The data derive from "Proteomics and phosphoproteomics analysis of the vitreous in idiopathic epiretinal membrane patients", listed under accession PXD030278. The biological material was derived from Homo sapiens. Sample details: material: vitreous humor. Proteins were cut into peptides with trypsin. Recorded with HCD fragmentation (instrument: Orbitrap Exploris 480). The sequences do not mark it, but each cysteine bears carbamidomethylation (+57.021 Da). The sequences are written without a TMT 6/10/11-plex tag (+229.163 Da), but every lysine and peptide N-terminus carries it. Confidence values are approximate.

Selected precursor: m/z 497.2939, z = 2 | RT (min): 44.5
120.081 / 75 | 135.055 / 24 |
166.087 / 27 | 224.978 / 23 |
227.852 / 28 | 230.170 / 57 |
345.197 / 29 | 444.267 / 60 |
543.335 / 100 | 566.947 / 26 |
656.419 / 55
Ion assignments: [(543.335, "b3"), (120.081, "immonium F"), (444.267, "b2"), (230.170, "cleaved tag"), (656.419, "b4"), (345.197, "b1"), (166.087, "y1")]
Top candidate: DVVLATF (prob. 99%)
Modified residues: only the fixed ones; Elemental formula: C44[13C]4H77N8[15N]O13; Calculated monoisotopic mass: 992.5745 Da; Mass error: -1.3 ppm; Cleavages seen: 5 of 6; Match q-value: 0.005; Source protein: Semaphorin-6A (SEMA6A, Q9H2E6); Protein positions: 309-315